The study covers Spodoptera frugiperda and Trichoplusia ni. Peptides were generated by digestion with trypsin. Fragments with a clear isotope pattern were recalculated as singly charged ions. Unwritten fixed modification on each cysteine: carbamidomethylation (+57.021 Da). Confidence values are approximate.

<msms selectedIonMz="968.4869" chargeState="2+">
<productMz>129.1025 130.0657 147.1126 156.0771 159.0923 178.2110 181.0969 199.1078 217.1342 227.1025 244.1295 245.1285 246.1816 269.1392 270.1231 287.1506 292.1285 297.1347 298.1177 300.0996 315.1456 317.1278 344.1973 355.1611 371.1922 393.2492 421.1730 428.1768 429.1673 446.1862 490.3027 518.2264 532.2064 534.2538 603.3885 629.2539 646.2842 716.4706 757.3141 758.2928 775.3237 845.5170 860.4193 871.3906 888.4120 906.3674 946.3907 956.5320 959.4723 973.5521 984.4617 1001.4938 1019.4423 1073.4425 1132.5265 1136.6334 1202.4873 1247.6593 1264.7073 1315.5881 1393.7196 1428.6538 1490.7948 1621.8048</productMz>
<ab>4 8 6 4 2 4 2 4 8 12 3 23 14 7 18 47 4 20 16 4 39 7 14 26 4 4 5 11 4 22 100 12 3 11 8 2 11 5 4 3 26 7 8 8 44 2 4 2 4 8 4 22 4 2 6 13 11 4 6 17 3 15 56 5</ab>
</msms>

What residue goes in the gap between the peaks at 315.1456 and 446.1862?
For a gap of 131.0406, the match is methionine (M), with residue mass 131.0405.

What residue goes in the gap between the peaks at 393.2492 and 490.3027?
The gap comes to 97.0535. The residue that fits is proline (P), residue mass 97.0528.

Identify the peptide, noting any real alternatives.
QWMPEQYQELIPFVK
Posterior probability: 99%

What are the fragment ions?
147.1126 (y1); 246.1816 (y2); 393.2492 (y3); 490.3027 (y4); 603.3885 (y5); 716.4706 (y6); 845.5170 (y7); 1136.6334 (y9); 1264.7073 (y10); 1393.7196 (y11); 1490.7948 (y12); 315.1456 (b2); 446.1862 (b3); 129.1025 (y1-H2O); 956.5320 (y8-NH3); 1247.6593 (y10-NH3); 297.1347 (b2-H2O); 298.1177 (b2-NH3); 428.1768 (b3-H2O); 946.3907 (b7-NH3); 1073.4425 (b8-H2O); 1202.4873 (b9-H2O); 1315.5881 (b10-H2O); 1428.6538 (b11-H2O); 287.1506 (a2); 959.4723 (precursor-H2O++); 199.1078 (internal PE-CO); 217.1342 (internal PF-CO); 227.1025 (internal PE); 245.1285 (internal PF); 292.1285 (internal QY); 344.1973 (internal PFV); 355.1611 (internal PEQ); 371.1922 (internal QEL); 421.1730 (internal EQY); 518.2264 (internal PEQY); 534.2538 (internal YQEL); 646.2842 (internal PEQYQ); 775.3237 (internal PEQYQE); 159.0923 (W immonium)